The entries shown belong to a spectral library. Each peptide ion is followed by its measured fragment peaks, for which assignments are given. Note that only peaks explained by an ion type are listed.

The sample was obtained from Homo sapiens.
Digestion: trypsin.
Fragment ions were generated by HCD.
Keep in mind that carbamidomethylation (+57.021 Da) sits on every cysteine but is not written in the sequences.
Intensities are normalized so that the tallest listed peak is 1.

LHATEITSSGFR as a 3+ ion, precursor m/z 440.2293
| 110.071 | 0.38 | = imm(H)
| 120.080 | 1.00 | = imm(F)
| 175.119 | 0.63 | = y1
| 251.151 | 0.40 | = b2
| 322.187 | 0.27 | = b3
| 379.207 | 0.23 | = y3
| 466.239 | 0.40 | = y4
| 552.280 | 0.54 | = b5
| 553.277 | 0.88 | = y5
| 637.305 | 0.23 | = y6-NH3
| 654.317 | 0.44 | = y6
| 665.368 | 0.30 | = b6
Probability: 0.99

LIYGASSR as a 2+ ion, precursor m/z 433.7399
| 112.087 | 0.02 | = imm(R-NH3)
| 129.066 | 0.01 | = int. GA
| 136.076 | 0.25 | = imm(Y)
| 158.092 | 0.04 | = y1-NH3
| 175.119 | 0.08 | = y1
| 193.097 | 0.01 | = int. YG-CO
| 199.180 | 0.63 | = a2
| 216.098 | 0.02 | = int. GAS
| 221.092 | 0.05 | = int. YG
| 227.175 | 0.11 | = b2
| 245.124 | 0.03 | = y2-NH3
| 262.150 | 0.02 | = y2
| 292.129 | 0.03 | = int. YGA
| 332.157 | 0.04 | = y3-NH3
| 349.185 | 0.03 | = y3
| 379.161 | 0.01 | = int. YGAS
| 420.220 | 0.06 | = y4
| 459.234 | 0.01 | = y5-H2O
| 460.215 | 0.02 | = y5-NH3
| 477.241 | 0.34 | = y5
| 622.295 | 0.03 | = y6-H2O
| 623.281 | 0.07 | = y6-NH3
| 640.304 | 1.00 | = y6
| 753.387 | 0.09 | = y7
Probability: 0.99

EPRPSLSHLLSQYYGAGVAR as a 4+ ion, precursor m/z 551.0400
| 110.071 | 0.12 | = imm(H)
| 129.066 | 0.03 | = int. GA
| 136.076 | 1.00 | = imm(Y)
| 175.119 | 0.09 | = y1
| 229.130 | 0.04 | = y2-NH3
| 246.156 | 0.03 | = y2
| 345.224 | 0.03 | = y3
| 402.245 | 0.20 | = y4
| 443.731 | 0.07 | = b8-H2O^2
| 452.733 | 0.18 | = b8^2
| 473.284 | 0.08 | = y5
| 500.273 | 0.06 | = b9-H2O^2
| 509.279 | 0.19 | = b9^2
| 530.304 | 0.50 | = y6
| 556.814 | 0.05 | = b10-H2O^2
| 565.823 | 0.12 | = b10^2
| 600.330 | 0.15 | = b11-H2O^2
| 609.343 | 0.11 | = b11^2
| 664.360 | 0.11 | = b12-H2O^2
| 673.362 | 0.09 | = b12^2
| 693.364 | 0.12 | = y7
| 767.404 | 0.06 | = b7
| 904.458 | 0.06 | = b8
| 1130.625 | 0.04 | = b10
Probability: 0.99

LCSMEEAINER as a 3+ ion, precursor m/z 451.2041
| 112.087 | 0.05 | = imm(R-NH3)
| 133.043 | 0.09 | = imm(C(cam))
| 158.094 | 0.06 | = y1-NH3
| 175.119 | 0.58 | = y1
| 191.085 | 0.05 | = int. SM-CO
| 216.099 | 0.06 | = int. NE-CO
| 219.081 | 0.08 | = int. SM
| 241.083 | 0.11 | = int. EE-H2O
| 244.093 | 0.07 | = int. NE
| 259.093 | 0.08 | = int. EE
| 274.122 | 0.22 | = b2
| 287.135 | 0.06 | = y2-NH3
| 304.162 | 0.15 | = y2
| 343.145 | 0.15 | = b3-H2O
| 348.122 | 0.06 | = int. SME
| 361.152 | 0.30 | = b3
| 401.177 | 0.17 | = y3-NH3
| 418.204 | 1.00 | = y3
| 474.180 | 0.06 | = b4-H2O
| 492.196 | 0.06 | = b4
| 508.156 | 0.06 | = int. CSME
| 531.289 | 0.61 | = y4
| 602.325 | 0.48 | = y5
| 713.356 | 0.06 | = y6-H2O
| 731.367 | 0.14 | = y6
Probability: 0.99

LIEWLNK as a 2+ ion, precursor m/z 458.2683
| 129.103 | 0.47 | = y1-H2O
| 147.113 | 0.20 | = y1
| 159.092 | 0.23 | = imm(W)
| 199.180 | 1.00 | = a2
| 227.175 | 0.17 | = b2
| 261.156 | 0.44 | = y2
| 316.130 | 0.23 | = int. EW
| 374.242 | 0.15 | = y3
| 560.321 | 0.20 | = y4
| 671.349 | 0.14 | = y5-H2O
| 689.366 | 0.47 | = y5
Probability: 0.99

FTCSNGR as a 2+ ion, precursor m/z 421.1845
| 112.086 | 0.01 | = imm(R-NH3)
| 120.081 | 1.00 | = imm(F)
| 133.043 | 0.12 | = imm(C(cam))
| 158.092 | 0.04 | = y1-NH3
| 175.119 | 0.06 | = y1
| 215.114 | 0.02 | = y2-NH3
| 220.075 | 0.02 | = int. CS-CO
| 221.128 | 0.25 | = a2
| 231.113 | 0.02 | = b2-H2O
| 232.140 | 0.04 | = y2
| 234.092 | 0.01 | = int. TC-CO
| 244.074 | 0.01 | = int. TC-H2O
| 248.070 | 0.02 | = int. CS
| 249.123 | 0.04 | = b2
| 262.086 | 0.02 | = int. TC
| 297.127 | 0.04 | = y5^2
| 329.157 | 0.04 | = y3-NH3
| 346.182 | 0.06 | = y3
| 347.651 | 0.02 | = y6^2
| 362.113 | 0.01 | = int. CSN
| 415.207 | 0.01 | = y4-H2O
| 416.189 | 0.02 | = y4-NH3
| 433.215 | 0.31 | = y4
| 575.234 | 0.04 | = y5-H2O
| 576.218 | 0.07 | = y5-NH3
| 593.246 | 0.63 | = y5
| 676.281 | 0.03 | = y6-H2O
| 677.273 | 0.02 | = y6-NH3
| 694.293 | 0.32 | = y6
Probability: 0.99